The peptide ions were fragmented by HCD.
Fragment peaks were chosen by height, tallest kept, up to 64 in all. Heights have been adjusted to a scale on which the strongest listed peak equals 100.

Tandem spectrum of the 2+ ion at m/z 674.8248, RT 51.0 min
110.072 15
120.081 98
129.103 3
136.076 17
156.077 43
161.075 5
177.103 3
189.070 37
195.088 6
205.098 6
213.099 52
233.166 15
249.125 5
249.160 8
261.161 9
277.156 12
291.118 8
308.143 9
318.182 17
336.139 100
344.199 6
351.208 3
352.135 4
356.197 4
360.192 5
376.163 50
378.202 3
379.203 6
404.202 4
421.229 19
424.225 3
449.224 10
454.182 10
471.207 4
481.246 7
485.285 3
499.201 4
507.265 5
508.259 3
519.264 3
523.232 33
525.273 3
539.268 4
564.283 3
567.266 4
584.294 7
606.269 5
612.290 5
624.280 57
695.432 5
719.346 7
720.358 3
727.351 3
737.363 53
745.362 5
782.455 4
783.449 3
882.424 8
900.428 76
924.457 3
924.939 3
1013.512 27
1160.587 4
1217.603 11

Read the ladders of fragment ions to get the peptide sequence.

For precursor m/z 674.8248 and charge 2+: neutral mass 1347.635 Da.

Series: y; read from: C-terminus; start: water plus a proton (19.018):
y1 156.077: +137.059 = H
y2 213.099: +57.022 = G
y3 376.163: +163.064 = Y
y4 523.232: +147.069 = F
y5 624.280: +101.048 = T
y6 737.363: +113.083 = L/I
y7 900.428: +163.065 = Y
y8 1013.512: +113.084 = L/I
y9 1160.587: +147.075 = F
y10 1217.603: +57.016 = G
Subtract the last y ion from the whole peptide (MH+): 131.04 = M

b ladder, read from the N-terminal end, beginning with a proton (1.007):
b2 189.070: +188.063 = possibly G + M, or S + T (order not shown)
b3 336.139: +147.069 = F
b4 449.224: +113.085 = L/I
b5 612.290: +163.066 = Y

Record: peptide MGFLYLTFYGH, matched; mass 1347.632 Da, calculated. These steps cannot tell L from I.

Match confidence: 0.99
Matched peaks:
156.08  y1
213.10  y2
376.16  y3
523.23  y4
624.28  y5
737.36  y6
900.43  y7
1013.51  y8
507.27  y8^2
1160.59  y9
1217.60  y10
189.07  b2
336.14  b3
449.22  b4
612.29  b5
195.09  y2-H2O
606.27  y5-H2O
882.42  y7-H2O
161.08  a2
308.14  a3
421.23  a4
584.29  a5
177.10  int GF-CO
205.10  int GF
233.17  int FL-CO
249.13  int TF
249.16  int LY-CO
261.16  int FL
277.16  int LY
318.18  int GFL
360.19  int YLT-H2O
378.20  int YLT
424.23  int FLY
481.25  int GFLY
525.27  int YLTF
110.07  imm(H)
120.08  imm(F)
136.08  imm(Y)